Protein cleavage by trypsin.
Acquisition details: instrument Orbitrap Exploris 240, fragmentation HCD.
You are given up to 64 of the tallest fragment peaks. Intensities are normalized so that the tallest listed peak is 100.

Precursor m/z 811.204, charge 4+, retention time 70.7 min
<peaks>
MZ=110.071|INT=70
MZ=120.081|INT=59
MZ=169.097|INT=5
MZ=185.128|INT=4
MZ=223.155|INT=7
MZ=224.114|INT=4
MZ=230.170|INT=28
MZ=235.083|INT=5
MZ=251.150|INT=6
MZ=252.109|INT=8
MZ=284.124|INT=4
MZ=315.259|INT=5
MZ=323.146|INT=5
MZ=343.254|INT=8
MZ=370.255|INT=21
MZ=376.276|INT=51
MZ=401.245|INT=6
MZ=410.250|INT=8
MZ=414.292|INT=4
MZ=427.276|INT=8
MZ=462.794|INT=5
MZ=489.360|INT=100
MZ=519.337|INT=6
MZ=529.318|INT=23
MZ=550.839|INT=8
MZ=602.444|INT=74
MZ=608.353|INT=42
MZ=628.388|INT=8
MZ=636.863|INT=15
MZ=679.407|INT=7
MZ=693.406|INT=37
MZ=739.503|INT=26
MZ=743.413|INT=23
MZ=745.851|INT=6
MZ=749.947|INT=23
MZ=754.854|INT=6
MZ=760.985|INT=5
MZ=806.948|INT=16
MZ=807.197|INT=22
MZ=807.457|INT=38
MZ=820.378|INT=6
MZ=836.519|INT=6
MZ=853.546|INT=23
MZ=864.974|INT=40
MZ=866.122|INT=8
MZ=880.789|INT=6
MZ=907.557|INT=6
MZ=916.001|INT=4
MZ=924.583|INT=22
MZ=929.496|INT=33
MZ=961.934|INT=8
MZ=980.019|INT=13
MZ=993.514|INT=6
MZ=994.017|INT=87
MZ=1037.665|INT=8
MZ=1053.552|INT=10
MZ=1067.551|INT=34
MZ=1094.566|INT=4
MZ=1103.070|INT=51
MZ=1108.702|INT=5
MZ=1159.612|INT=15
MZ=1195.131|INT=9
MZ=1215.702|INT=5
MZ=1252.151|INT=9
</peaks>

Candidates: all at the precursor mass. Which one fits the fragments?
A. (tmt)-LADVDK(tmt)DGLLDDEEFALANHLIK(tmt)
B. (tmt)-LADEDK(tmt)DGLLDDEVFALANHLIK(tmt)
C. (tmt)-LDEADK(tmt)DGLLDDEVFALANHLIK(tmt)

Answer: A
Matching b and y ions: 33 for A, 23 for B and 21 for C.

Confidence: 0.99
Matched peaks:
110.071	imm(H)
120.081	imm(F)
185.128	internal-AL
223.155	internal-HL-CO
224.114	internal-NH-CO
230.170	tag ion
251.150	internal-HL
252.109	internal-NH
315.259	a1
323.146	internal-ANH
343.254	b1
370.255	y4(2+)
376.276	y1
414.292	b2
427.276	y5(2+)
462.794	y6(2+)
489.360	y2
519.337	y7(2+)
529.318	b3
550.839	b6(2+)
602.444	y3
608.353	b7(2+)
628.388	b4
636.863	b8(2+)
693.406	b9(2+)
739.503	y4
743.413	b5
749.947	b10(2+)
806.948	p-NH3(4+)
807.197	p-NH3(4+) iso1
807.457	b11(2+)
836.519	y5-NH3
853.546	y5
864.974	b12(2+)
880.789	b20(3+)
907.557	y6-NH3
924.583	y6
929.496	b13(2+)
994.017	b14(2+)
1037.665	y7
1067.551	b15(2+)
1094.566	b16-NH3(2+)
1103.070	b16(2+)
1108.702	y8
1159.612	b17(2+)
1195.131	b18(2+)
1215.702	b7
1252.151	b19(2+)